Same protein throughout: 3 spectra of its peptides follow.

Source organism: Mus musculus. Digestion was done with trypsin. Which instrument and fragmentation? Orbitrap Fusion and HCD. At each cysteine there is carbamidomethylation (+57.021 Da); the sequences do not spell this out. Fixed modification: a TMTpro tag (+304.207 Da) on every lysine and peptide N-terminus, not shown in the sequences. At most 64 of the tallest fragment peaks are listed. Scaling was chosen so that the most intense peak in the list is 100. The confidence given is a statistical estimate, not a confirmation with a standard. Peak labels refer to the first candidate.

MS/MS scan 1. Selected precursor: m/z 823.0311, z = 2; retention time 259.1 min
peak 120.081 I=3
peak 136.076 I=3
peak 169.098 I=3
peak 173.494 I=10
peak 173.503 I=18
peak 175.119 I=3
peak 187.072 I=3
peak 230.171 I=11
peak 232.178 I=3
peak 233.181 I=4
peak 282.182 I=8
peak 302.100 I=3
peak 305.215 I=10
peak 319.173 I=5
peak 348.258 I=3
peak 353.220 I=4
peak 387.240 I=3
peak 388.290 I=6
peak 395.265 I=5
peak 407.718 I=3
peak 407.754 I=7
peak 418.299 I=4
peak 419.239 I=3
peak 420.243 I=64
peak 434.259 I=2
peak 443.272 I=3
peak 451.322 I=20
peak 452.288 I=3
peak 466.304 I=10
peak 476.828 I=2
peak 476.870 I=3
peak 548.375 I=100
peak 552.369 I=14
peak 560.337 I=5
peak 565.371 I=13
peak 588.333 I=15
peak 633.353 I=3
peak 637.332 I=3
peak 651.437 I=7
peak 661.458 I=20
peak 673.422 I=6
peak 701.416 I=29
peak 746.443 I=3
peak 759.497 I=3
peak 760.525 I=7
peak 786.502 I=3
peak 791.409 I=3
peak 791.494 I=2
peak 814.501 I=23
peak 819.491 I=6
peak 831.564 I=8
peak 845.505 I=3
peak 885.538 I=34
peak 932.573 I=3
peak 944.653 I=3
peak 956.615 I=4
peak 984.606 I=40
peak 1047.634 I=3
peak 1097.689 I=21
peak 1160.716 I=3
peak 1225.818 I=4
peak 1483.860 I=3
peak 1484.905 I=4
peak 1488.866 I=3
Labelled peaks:
  451.322 y1 +K
  548.375 y2 +P
  661.458 y3 +I
  760.525 y4 +V
  831.564 y5 +A
  944.653 y6 +L
  1225.818 y9 +PAL
  420.243 b1 +D
  588.333 b3 +PA
  701.416 b4 +L
  814.501 b5 +L
  885.538 b6 +A
  984.606 b7 +V
  1097.689 b8 +I
  560.337 a3
  673.422 a4
  786.502 a5
  956.615 a7
  169.098 PA internal
  282.182 PAL internal
  395.265 PALL internal
  466.304 PALLA internal
  565.371 PALLAV internal
  305.215 cleaved tag
Putative peptide: DPALLAVIPK (confidence 0.99)

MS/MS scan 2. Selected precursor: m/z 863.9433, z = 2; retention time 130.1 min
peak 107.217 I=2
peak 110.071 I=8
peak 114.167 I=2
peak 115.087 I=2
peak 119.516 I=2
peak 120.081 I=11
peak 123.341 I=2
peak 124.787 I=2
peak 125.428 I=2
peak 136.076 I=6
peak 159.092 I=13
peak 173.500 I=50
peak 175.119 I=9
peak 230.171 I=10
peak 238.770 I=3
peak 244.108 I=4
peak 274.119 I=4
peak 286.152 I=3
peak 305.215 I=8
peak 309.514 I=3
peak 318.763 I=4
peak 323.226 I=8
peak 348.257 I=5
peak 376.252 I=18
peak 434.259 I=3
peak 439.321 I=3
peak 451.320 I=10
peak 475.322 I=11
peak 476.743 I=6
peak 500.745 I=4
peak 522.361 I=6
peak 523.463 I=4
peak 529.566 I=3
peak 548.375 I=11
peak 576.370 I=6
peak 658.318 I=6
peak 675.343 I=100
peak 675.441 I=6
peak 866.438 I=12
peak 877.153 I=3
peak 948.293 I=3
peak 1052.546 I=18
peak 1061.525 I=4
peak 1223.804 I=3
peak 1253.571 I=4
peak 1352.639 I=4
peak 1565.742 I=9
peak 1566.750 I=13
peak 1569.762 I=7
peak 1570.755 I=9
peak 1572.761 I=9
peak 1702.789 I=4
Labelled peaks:
  175.119 y1 +R
  675.343 y6
  376.252 b1 +A
  475.322 b2 +V
  576.370 b3 +T
  675.441 b4 +V
  1052.546 b7 +MMD
  286.152 y2-17
  658.318 y6-17
  348.257 a1
  548.375 a3
  305.215 cleaved tag
Putative peptide: AVTVMMDPSSTQR (confidence 0.99)

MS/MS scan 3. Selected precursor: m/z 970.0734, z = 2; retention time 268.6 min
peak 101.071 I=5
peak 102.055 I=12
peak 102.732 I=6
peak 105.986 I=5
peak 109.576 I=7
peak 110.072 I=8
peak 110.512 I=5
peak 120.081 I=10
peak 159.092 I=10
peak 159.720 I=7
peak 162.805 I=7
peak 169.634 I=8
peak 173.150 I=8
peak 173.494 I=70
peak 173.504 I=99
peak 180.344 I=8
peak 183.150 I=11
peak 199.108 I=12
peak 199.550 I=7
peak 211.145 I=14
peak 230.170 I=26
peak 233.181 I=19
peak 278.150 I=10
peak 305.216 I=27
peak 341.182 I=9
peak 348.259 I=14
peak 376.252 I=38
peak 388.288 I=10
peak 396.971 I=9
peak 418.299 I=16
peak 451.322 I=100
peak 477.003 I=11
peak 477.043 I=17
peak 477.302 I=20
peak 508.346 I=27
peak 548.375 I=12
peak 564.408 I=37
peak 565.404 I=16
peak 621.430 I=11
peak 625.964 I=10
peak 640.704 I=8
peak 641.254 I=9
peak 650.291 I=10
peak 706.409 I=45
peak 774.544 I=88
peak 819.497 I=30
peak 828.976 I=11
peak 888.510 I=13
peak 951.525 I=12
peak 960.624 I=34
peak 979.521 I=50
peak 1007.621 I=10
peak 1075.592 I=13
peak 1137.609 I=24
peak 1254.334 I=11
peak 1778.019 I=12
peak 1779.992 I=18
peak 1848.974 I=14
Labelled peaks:
  451.322 y1 +K
  564.408 y2 +L
  774.544 y4 +PL
  960.624 y5 +W
  376.252 b1 +A
  477.302 b2 +T
  706.409 b4 +TQ
  819.497 b5 +L
  979.521 b6 +C
  348.259 a1
  951.525 a6
  101.071 imm Q
  159.092 imm W
  305.216 cleaved tag
Putative peptide: ATTQLCWPLLK (confidence 0.99)

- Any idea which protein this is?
  Exportin-5 (Xpo5, Q924C1).

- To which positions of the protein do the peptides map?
  AVTVMMDPSSTQR (16-28), DPALLAVIPK (387-396), ATTQLCWPLLK (1047-1057).

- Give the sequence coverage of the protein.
  34 of 1204 amino acid residues (3%).